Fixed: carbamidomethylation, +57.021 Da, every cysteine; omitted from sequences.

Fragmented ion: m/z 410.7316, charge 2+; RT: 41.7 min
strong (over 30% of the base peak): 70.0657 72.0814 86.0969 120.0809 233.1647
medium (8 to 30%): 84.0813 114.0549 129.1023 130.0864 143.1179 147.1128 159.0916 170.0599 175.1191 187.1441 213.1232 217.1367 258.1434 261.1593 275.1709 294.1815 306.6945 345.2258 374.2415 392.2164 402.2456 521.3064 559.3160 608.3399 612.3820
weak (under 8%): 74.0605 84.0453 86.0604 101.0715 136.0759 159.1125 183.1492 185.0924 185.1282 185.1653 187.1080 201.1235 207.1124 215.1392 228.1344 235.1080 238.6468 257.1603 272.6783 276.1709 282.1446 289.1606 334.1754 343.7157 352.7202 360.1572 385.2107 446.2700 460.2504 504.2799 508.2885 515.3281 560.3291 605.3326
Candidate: (+42.01)-AVSFVQK, probability 99%
Mods: acetylation on the N-terminus
Monoisotopic mass: 819.4491 Da
Mass error: -0.5 ppm
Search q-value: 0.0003
Neutral mass: 819.449 Da
Ion assignments: {"72.08": "immonium V", "120.08": "immonium F", "608.34": "y5", "147.11": "y1", "129.10": "y1-H2O", "84.08": "immonium K-NH3", "261.16": "y4++", "213.12": "b2", "114.05": "b1", "258.14": "y2-NH3", "275.17": "y2", "521.31": "y4", "130.09": "y1-NH3", "374.24": "y3", "86.06": "a1", "257.16": "y2-H2O", "185.13": "a2", "334.18": "internal VSF", "504.28": "y4-NH3", "282.14": "b3-H2O", "101.07": "immonium Q", "84.05": "immonium Q-NH3"}

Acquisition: Taxonomy: Psylliodes chrysocephalus. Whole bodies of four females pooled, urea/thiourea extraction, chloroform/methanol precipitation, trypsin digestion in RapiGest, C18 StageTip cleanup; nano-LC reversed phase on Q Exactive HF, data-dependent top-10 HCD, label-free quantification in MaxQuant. Conditions of this sample: material: whole body, adult females (pool of 4). The peptides result from digestion with trypsin. MS/MS fragmentation: HCD.